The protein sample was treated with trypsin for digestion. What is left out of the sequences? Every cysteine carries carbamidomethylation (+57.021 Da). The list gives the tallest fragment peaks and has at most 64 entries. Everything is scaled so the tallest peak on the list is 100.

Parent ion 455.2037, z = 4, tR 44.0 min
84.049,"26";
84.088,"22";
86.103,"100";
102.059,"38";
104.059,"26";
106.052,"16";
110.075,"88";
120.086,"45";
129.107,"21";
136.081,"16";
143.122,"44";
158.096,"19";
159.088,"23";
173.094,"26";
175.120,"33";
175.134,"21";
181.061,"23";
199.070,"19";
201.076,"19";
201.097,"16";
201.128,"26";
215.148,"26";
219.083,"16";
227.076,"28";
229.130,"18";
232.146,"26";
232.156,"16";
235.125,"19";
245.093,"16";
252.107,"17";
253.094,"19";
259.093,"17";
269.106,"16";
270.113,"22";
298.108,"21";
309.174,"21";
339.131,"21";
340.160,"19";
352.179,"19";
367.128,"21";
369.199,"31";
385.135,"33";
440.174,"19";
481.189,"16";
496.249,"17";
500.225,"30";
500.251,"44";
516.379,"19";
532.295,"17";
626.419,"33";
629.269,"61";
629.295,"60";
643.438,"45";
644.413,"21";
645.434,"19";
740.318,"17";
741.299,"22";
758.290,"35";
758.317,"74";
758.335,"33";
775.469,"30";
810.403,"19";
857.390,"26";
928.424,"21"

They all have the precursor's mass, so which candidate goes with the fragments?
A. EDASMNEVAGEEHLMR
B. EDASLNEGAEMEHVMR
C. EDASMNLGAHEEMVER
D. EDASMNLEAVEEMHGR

Option: D; peptide: EDASMNLEAVEEMHGR. Matched b and y ion counts: 1 for A, 1 for B, 1 for C and 8 for D.

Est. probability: 99%
Annotated peaks: 158.096 (y1-NH3) | 175.120 (y1) | 232.146 (y2) | 298.108 (b3-H2O) | 352.179 (y3-NH3) | 369.199 (y3) | 385.135 (b4-H2O) | 500.251 (y4) | 629.295 (y5) | 740.318 (y6-H2O) | 741.299 (y6-NH3) | 758.317 (y6) | 857.390 (y7) | 928.424 (y8)